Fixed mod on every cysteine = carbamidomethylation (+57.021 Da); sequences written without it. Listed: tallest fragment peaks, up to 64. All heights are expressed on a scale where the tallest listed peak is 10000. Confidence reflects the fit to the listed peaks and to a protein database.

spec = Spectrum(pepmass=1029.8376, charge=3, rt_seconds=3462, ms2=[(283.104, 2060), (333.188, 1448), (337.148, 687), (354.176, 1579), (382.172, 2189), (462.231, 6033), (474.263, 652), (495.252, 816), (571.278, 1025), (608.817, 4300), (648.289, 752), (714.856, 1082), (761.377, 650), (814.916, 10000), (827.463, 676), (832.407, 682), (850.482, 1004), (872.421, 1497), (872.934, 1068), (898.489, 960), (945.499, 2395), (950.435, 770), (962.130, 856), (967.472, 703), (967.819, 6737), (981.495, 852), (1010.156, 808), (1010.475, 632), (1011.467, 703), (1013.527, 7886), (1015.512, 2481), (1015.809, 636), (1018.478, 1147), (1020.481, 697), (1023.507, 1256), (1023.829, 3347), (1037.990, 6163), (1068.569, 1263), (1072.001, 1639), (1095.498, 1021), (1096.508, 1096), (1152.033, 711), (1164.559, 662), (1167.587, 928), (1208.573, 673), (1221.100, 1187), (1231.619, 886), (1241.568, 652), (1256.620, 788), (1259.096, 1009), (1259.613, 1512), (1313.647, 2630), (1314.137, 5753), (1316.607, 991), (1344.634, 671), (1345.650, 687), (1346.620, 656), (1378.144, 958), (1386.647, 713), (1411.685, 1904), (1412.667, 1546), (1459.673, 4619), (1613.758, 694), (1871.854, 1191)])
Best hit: GELRDTILDW[Oxidation]EDSLPDRDLALADEASR
Confidence: 75%
Peak assignments:
- y15(2+), 814.916
- b9, 1013.527
- y18(2+), 1037.990
- y4, 462.231
- b12, 1459.673
- y11(2+), 608.817
- prec-18(3+), 1023.829
- b23(2+), 1313.647
- y9, 945.499
- y13-17, 1411.685
- b18(2+), 1072.001
- y16(2+), 872.421
- y3, 333.188
- b16, 1871.854
- y13(2+), 714.856
- b5, 571.278
- y19(2+), 1095.498
- y22(2+), 1259.096
- y23(2+), 1316.607
- b8, 898.489
- b24(2+), 1378.144
- y6, 648.289
- y20(2+), 1152.033
- y8, 832.407
- y21(2+), 1208.573
- b11, 1344.634
- y7, 761.377

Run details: The origin of the sample is Homo sapiens. Sample conditions: strain: HEK293T; material: cells; treatment: paclitaxel (mitotic arrest); time: mitosis; medium: DMEM with 10% fetal bovine serum; extract: anti-FLAG immunoprecipitation, in-gel digest. Enzymatic digestion was performed using trypsin. Spectra were recorded on Q Exactive HF using HCD fragmentation.